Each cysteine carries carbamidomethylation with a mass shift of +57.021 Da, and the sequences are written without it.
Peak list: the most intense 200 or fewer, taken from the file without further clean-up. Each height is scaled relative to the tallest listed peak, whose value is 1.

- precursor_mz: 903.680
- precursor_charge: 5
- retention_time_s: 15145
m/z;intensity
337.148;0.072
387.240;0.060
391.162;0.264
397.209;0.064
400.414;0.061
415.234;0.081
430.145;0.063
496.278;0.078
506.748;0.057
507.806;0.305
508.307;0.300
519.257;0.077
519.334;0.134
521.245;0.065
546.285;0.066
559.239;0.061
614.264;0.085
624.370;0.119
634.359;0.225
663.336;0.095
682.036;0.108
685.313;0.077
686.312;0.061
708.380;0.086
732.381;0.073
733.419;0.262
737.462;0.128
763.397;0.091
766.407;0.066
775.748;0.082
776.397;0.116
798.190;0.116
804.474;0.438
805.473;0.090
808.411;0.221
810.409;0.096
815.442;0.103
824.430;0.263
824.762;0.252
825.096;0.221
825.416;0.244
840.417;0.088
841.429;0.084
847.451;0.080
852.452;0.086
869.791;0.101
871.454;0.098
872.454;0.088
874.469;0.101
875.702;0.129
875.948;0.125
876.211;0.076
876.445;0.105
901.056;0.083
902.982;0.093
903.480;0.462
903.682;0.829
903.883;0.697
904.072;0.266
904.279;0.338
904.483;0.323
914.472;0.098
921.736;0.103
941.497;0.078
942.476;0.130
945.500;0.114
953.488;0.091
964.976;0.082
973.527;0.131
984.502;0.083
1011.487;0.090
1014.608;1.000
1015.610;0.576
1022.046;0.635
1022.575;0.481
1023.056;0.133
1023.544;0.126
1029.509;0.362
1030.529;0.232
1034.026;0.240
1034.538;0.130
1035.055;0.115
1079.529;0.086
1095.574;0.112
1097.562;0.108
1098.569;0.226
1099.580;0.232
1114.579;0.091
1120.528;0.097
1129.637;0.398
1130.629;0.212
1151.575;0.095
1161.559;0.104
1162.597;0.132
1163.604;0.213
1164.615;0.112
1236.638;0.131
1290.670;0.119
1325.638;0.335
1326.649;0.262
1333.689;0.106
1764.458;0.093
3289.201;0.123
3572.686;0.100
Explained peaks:
m/z 519.334: y4
m/z 634.359: y5
m/z 733.419: y6
m/z 804.474: y7
m/z 1014.608: y9
m/z 507.806: y9++
m/z 1129.637: y10
m/z 973.527: y17++
m/z 1022.046: y18++
m/z 1095.574: y19++
m/z 391.162: b4
m/z 519.257: b5
m/z 953.488: b9
m/z 1325.638: b12
m/z 663.336: b12++
m/z 847.451: b15++
m/z 1034.026: b18++
m/z 732.381: b19+++
m/z 1162.597: b20++
m/z 824.430: b21+++
m/z 1151.575: y20-NH3++
m/z 903.480: precursor^5
m/z 397.209: internal DPLA
m/z 415.234: internal PGFL
m/z 496.278: internal PLAVD
m/z 624.370: internal PLAVDK
m/z 508.307: y9++ M+1
m/z 805.473: y7 M+1
m/z 824.762: b21+++ M+1
m/z 825.096: b21+++ M+2
m/z 903.682: precursor^5 M+1
m/z 903.883: precursor^5 M+2
m/z 1015.610: y9 M+1
m/z 1326.649: b12 M+1
Possible identities:
1. FAGDKGYLTKEDLRVLMEKEFPGFLENQKDPLAVDKIMK isolated at M+1	good
Formula: C205H326N50O60S2 | Calculated monoisotopic mass: 4512.3437 Da | Share of listed intensity explained: 51% | Protein: Protein S100-A10 (S100A10, P60903) | Position in protein: 19-57 | Order taken from the database: F1-D4, G6-T9, K10-D12, L13-V15, L16-E18, G23-K29, P31-L32, K36-K39

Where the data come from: Organism of origin: Homo sapiens. Conditions of this sample: material: colon mucosa biopsy (sigmoid); clinical group: ulcerative colitis (non-inflamed tissue); method: nanoLC C18, Q Exactive Plus, positive DDA, label-free. Digestion was done with trypsin. The fragments were produced by HCD.